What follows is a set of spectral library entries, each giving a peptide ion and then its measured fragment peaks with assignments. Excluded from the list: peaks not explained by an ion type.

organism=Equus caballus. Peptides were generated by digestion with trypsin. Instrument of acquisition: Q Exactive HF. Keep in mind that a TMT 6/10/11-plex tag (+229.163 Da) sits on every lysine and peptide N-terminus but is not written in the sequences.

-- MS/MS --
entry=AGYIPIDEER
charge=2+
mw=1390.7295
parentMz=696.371
Masse 112.0875, Int. 0.099 [imm R-NH3] / Masse 136.0757, Int. 0.115 [imm Y] / Masse 158.0924, Int. 0.173 [y1-NH3] / Masse 175.1190, Int. 0.990 [y1] / Masse 183.1492, Int. 0.103 [internal IP-CO] / Masse 211.1443, Int. 0.060 [internal IP] / Masse 230.1702, Int. 1.000 [tag ion] / Masse 245.0771, Int. 0.043 [internal DE] / Masse 273.2125, Int. 0.182 [a1] / Masse 287.1354, Int. 0.120 [y2-NH3]
Masse 301.2074, Int. 0.222 [b1] / Masse 304.1615, Int. 0.691 [y2] / Masse 326.1709, Int. 0.213 [internal PID] / Masse 358.2289, Int. 0.211 [b2] / Masse 374.1201, Int. 0.036 [internal DEE] / Masse 415.1936, Int. 0.070 [y3-H2O] / Masse 433.2041, Int. 0.732 [y3] / Masse 455.2145, Int. 0.075 [internal PIDE] / Masse 493.2974, Int. 0.302 [a3] / Masse 521.2922, Int. 0.767 [b3]
Masse 531.2055, Int. 0.066 [y4-NH3] / Masse 548.2313, Int. 0.067 [y4] / Masse 584.2563, Int. 0.052 [internal PIDEE] / Masse 606.3821, Int. 0.296 [a4] / Masse 634.3761, Int. 0.889 [b4] / Masse 731.4286, Int. 0.043 [b5] / Masse 741.3389, Int. 0.108 [y6-NH3] / Masse 758.3682, Int. 0.350 [y6] / Masse 844.5142, Int. 0.065 [b6] / Masse 871.4531, Int. 0.089 [y7]
Masse 959.5383, Int. 0.197 [b7] / Masse 1034.5212, Int. 0.040 [y8] / Masse 1088.5837, Int. 0.083 [b8] / Masse 1091.5383, Int. 0.168 [y9]
How sure: 99%

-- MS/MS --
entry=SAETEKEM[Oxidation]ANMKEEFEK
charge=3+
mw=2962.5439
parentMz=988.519
Masse 230.1703, Int. 0.272 [tag ion] / Masse 289.2070, Int. 0.018 [a1] / Masse 317.2018, Int. 0.037 [b1] / Masse 376.2758, Int. 0.098 [y1] / Masse 388.2389, Int. 0.021 [b2] / Masse 489.2864, Int. 0.011 [a3] / Masse 505.3180, Int. 0.038 [y2] / Masse 517.2823, Int. 0.046 [b3] / Masse 617.3410, Int. 0.026 [b7^2+] / Masse 618.3314, Int. 0.016 [b4]
Masse 634.3674, Int. 0.022 [y6^2+] / Masse 652.3871, Int. 0.058 [y3] / Masse 699.8869, Int. 0.015 [y7^2+] / Masse 747.3739, Int. 0.035 [b5] / Masse 756.9065, Int. 0.012 [y8^2+] / Masse 781.4292, Int. 0.052 [y4] / Masse 792.4307, Int. 0.013 [y9^2+] / Masse 910.4739, Int. 0.044 [y5] / Masse 967.1899, Int. 1.000 [prec-CH4SO^3+] / Masse 982.5176, Int. 0.025 [prec-H2O^3+]
Masse 1205.6820, Int. 0.016 [a7] / Masse 1233.6722, Int. 0.036 [b7] / Masse 1267.7332, Int. 0.014 [y6] / Masse 1362.7119, Int. 0.051 [b8-H2O]
How sure: 95%
Lower-ranked matches: SAETEKEMANM[Oxidation]KEEFEK: 5%

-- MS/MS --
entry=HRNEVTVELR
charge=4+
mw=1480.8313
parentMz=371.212
Masse 110.0716, Int. 0.705 [imm H] / Masse 112.0873, Int. 0.074 [imm R-NH3] / Masse 158.0923, Int. 0.223 [y1-NH3] / Masse 173.1284, Int. 0.056 [internal VT-CO] / Masse 175.1189, Int. 0.556 [y1] / Masse 201.1231, Int. 0.042 [internal VT] / Masse 229.1181, Int. 0.031 [internal EV] / Masse 230.1701, Int. 0.413 [tag ion] / Masse 256.1432, Int. 0.112 [b4^3+] / Masse 262.1687, Int. 0.086 [b2^2+]
Masse 271.1759, Int. 0.075 [y2-NH3] / Masse 288.2028, Int. 0.482 [y2] / Masse 310.6762, Int. 0.066 [b3-NH3^2+] / Masse 319.1900, Int. 0.187 [b3^2+] / Masse 367.2290, Int. 0.102 [b1] / Masse 375.1978, Int. 0.093 [b4-NH3^2+] / Masse 383.7112, Int. 1.000 [b4^2+] / Masse 399.2349, Int. 0.199 [y3-H2O] / Masse 417.2452, Int. 0.499 [y3] / Masse 433.2454, Int. 0.203 [b5^2+]
Masse 474.7642, Int. 0.273 [b6-H2O^2+] / Masse 483.7692, Int. 0.147 [b6^2+] / Masse 516.3140, Int. 0.156 [y4] / Masse 617.3620, Int. 0.054 [y5] / Masse 749.3873, Int. 0.030 [b4-NH3] / Masse 766.4158, Int. 0.032 [b4]
How sure: 99%